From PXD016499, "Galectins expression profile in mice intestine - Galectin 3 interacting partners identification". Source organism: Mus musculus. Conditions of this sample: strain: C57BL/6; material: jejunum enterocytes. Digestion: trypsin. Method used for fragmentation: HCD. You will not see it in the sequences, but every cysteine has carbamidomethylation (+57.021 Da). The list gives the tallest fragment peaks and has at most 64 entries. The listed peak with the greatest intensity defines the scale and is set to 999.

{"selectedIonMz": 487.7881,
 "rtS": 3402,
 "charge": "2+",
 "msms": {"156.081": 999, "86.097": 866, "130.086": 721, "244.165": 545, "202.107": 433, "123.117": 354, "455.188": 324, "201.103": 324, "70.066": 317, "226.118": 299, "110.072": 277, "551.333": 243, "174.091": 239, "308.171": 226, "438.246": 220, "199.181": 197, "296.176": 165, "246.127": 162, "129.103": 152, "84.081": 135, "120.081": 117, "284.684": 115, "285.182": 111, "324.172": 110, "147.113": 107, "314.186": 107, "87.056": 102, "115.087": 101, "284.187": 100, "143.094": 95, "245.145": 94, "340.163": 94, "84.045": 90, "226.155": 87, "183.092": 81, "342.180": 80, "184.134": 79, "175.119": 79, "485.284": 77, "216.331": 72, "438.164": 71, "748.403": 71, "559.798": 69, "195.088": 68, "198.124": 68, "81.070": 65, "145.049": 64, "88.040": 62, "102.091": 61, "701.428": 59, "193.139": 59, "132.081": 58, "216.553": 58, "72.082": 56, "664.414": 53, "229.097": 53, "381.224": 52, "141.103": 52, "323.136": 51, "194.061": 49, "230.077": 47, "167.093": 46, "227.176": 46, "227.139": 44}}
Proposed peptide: LLSLCLQK [80%]
Precursor neutral mass: 973.562 Da
Interpreted peaks:
  147.113 y1 +K
  748.403 y6
  227.176 b2 +LL
  129.103 y1-H2O
  130.086 y1-NH3
  199.181 a2
  84.045 imm. Q-NH3
  84.081 imm. K-NH3
  86.097 imm. L/I